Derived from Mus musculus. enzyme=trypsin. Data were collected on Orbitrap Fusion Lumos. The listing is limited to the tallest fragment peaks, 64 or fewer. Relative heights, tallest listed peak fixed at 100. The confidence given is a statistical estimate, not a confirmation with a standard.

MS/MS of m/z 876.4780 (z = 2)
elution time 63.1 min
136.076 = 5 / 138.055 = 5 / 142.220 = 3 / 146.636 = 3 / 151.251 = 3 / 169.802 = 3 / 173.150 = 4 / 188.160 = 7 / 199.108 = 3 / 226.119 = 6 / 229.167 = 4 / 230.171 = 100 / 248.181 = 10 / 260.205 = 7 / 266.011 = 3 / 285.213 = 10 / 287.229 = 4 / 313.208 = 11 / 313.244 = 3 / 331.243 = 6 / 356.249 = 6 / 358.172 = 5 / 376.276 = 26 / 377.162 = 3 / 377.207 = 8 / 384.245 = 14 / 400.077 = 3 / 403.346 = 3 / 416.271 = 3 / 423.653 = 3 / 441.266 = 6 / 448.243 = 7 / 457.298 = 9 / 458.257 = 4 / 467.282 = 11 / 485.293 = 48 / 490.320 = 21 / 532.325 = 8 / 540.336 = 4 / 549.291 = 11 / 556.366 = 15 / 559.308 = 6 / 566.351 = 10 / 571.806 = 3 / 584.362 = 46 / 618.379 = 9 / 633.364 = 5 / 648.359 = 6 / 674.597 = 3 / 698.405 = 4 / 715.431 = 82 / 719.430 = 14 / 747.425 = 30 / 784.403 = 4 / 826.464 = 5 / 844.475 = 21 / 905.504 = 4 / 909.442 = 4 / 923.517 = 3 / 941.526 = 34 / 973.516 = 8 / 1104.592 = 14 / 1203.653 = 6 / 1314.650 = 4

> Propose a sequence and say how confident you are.
(tmt)-M(ox)ATVYPEPQNK(tmt), 99%

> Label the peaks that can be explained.
m/z 230.171: whole tag
m/z 715.431: y4
m/z 485.293: b3-CH4SO
m/z 584.362: b4-CH4SO
m/z 941.526: y6
m/z 747.425: b5-CH4SO
m/z 376.276: y1
m/z 844.475: y5
m/z 490.320: y2
m/z 384.245: b2-CH4SO
m/z 1104.592: y7
m/z 549.291: b3
m/z 618.379: y3
m/z 377.207: b1
m/z 973.516: b7-CH4SO
m/z 448.243: b2
m/z 1203.653: y8
m/z 648.359: b4
m/z 136.076: Y immonium
m/z 826.464: y5-H2O
m/z 698.405: y4-NH3
m/z 923.517: y6-H2O